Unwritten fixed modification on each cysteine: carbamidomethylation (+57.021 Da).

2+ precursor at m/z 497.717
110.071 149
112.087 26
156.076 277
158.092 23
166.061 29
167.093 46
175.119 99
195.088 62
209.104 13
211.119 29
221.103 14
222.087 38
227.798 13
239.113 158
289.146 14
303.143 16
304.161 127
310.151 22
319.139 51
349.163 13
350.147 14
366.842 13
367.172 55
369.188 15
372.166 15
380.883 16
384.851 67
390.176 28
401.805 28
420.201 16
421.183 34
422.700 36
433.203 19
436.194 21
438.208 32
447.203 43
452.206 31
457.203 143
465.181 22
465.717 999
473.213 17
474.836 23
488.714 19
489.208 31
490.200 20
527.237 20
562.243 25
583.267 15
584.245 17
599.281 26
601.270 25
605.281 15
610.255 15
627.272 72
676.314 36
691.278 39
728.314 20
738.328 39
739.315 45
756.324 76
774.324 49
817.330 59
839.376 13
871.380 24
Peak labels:
precursor-CH4SO^2+ 465.717
y2 304.161
y1 175.119
b5-CH4SO 627.272
y6-CH4SO 774.324
precursor-NH3^2+ 489.208
imm(R-NH3) 112.087
y4 562.243
y1-NH3 158.092
precursor-H2O^2+ 488.714
y3 433.203
b3-CH4SO 369.188
Possible peptides:
1. RM[Oxidation]EEEER | 90%
Elemental formula: C37H63N13O17S
Calculated mass: 993.4186 Da
Intensity explained: 42%
Bond coverage: 4 of 6
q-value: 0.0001
Source protein: Plectin (Plec, Q9QXS1)
Location: 1488-1494
Order not fixed by the main ion series: R1-E3

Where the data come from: The sample under study is from Mus musculus. Protease for the digest: trypsin. Peptides were fragmented with HCD and the spectra were recorded on Orbitrap Exploris 480.